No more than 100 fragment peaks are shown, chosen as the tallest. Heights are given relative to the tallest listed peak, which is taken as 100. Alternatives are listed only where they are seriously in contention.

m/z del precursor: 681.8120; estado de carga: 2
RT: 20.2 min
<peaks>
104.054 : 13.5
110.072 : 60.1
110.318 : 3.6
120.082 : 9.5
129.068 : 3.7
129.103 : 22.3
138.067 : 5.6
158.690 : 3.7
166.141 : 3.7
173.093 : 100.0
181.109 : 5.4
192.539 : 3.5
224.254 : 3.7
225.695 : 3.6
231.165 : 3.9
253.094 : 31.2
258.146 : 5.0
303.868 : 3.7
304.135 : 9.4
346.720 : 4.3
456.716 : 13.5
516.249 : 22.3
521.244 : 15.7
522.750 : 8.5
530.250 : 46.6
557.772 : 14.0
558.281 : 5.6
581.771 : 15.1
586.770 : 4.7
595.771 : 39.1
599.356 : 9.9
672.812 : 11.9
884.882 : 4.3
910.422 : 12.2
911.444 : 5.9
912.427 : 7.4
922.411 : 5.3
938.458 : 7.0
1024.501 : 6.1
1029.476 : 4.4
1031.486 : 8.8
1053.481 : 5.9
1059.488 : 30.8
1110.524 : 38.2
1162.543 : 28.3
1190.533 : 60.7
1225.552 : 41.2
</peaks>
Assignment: HDSISRESFMPG [0.99]
PTMs: none
Monoisotopic mass: 1361.6034 Da
Bond coverage: 6 of 11
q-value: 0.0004
Protein match: 4-hydroxy-tetrahydrodipicolinate reductase (dapB, A0A1M6B6A5)
Termini: one end was not made by the enzyme
Residues whose order the peaks leave open: S3-I4, S5-S8, P11-G12
Annotation:
173.093  y2
1190.533  b10
110.072  imm. H
530.250  b9++
1225.552  y11
595.771  b10++
1110.524  y10
253.094  b2
1059.488  b9
1162.543  a10
521.244  b9-H2O++
104.054  imm. M
456.716  b8++
910.422  y8
672.812  precursor-H2O++
120.082  imm. F
304.135  y3
912.427  b8
586.770  b10-H2O++

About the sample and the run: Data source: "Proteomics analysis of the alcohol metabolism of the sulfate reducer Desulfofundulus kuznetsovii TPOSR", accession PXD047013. Source organism: Desulfofundulus sp. TPOSR. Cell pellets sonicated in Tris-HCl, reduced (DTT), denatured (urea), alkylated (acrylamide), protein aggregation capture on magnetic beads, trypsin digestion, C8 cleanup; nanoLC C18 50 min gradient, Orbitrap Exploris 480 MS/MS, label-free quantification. Recorded for this sample: strain: TPOSR (DSM 110707); genome: GCF_011393055.1; material: cells; time: mid-exponential phase. Cleavage enzyme: trypsin. Recorded with HCD fragmentation (instrument: Orbitrap Exploris 480).